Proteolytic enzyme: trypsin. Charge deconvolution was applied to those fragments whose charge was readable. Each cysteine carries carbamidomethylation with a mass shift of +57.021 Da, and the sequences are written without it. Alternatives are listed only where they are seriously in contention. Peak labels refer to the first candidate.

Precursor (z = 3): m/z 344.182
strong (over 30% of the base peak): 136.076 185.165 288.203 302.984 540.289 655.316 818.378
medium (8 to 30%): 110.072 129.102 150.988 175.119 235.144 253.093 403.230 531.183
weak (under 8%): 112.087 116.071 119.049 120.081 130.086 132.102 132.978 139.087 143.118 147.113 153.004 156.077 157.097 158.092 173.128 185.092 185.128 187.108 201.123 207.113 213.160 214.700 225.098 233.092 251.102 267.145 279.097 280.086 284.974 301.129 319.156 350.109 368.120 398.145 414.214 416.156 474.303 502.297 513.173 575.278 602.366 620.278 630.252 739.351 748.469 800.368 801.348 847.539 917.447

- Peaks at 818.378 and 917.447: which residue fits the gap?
  Gap: 99.069 | Match: valine (V) | Residue mass: 99.068

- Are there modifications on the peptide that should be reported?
  No, none to report.

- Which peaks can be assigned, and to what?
  y1 +R = 175.119, y2 +I = 288.203, y3 +D = 403.230, y4 +H = 540.289, y5 +D = 655.316, y6 +Y = 818.378, y7 +V = 917.447, b2 +LV = 213.160, y1-NH3 = 158.092, y5-H2O(2+) = 319.156, y6-H2O = 800.368, y6-NH3 = 801.348, a2 = 185.165, internal DH-CO = 225.098, internal YD-CO = 251.102, internal DH = 253.093, internal YD = 279.097, internal DHD = 368.120, internal YDH = 416.156, internal YDHD = 531.183, imm. H = 110.072, imm. R-NH3 = 112.087, imm. Y = 136.076

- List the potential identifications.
  - LVYDHDIR, 99%

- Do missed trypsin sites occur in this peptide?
  Missed sites: 0.